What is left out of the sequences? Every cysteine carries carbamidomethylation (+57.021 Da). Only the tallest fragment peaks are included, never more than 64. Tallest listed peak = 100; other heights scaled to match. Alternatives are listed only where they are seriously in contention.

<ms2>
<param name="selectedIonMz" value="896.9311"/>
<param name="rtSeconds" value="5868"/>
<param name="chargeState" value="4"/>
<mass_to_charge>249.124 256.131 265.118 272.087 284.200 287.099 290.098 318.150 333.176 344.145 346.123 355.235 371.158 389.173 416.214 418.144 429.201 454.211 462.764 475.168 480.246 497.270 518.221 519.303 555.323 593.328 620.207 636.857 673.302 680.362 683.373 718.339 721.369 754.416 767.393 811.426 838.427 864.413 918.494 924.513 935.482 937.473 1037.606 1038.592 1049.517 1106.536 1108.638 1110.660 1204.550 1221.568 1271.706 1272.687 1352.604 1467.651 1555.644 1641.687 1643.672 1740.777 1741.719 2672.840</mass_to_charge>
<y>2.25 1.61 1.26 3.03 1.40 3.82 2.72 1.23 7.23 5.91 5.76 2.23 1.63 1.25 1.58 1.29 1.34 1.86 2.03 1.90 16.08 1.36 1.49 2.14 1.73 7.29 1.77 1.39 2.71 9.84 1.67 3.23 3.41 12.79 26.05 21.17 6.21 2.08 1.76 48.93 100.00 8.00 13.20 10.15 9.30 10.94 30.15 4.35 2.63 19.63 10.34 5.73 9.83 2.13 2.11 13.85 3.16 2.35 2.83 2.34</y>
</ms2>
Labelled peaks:
y(3) +DAK	333.176
y(4) +F	480.246
y(5) +I	593.328
y(6) +S	680.362
y(7) +S	767.393
y(8) +A	838.427
y(9) +P	935.482
y(10) +N	1049.517
y(11) +G	1106.536
y(12) +N(deam)	1221.568
y(13) +M	1352.604
y(14) +D	1467.651
y(16) +SS	1641.687
y(17) +V	1740.777
b(4)	416.214
b(7) +GPL	683.373
b(8) +A	754.416
b(9) +G	811.426
b(10) +I	924.513
b(10)++	462.764
b(11) +L	1037.606
b(11)++	519.303
b(12) +A	1108.638
b(13) +Y	1271.706
y(12)-NH3	1204.550
b(17)-H2O++	864.413
PAS internal	256.131
YT internal	265.118
SSD-H2O internal	272.087
N(deam)GN internal	287.099
SSD internal	290.098
DEV internal	344.145
TED internal	346.123
LAGI internal	355.235
SEGP internal	371.158
TEDE internal	475.168
Candidate peptides:
1) KASEGPLAGILAYTEDEVVSSDMN(deam)GNPASSIFDAK | almost certain, 98%
PTMs: deamidation on N24
Monoisotopic mass: 3583.6876 Da
Precursor mass error: +2.1 ppm
Explained intensity: 86%
Taxon: Sordaria macrospora

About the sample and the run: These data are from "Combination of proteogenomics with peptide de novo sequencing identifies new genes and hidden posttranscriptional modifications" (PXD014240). The sample under study is from Sordaria macrospora. Experimental condition: strain: R19027 (wild type); genotype: wild type; genome: PRJNA391581; material: mycelium; time: 7 days; medium: BMM liquid medium; method: trypsin digestion, pH 8. The digest was prepared with trypsin.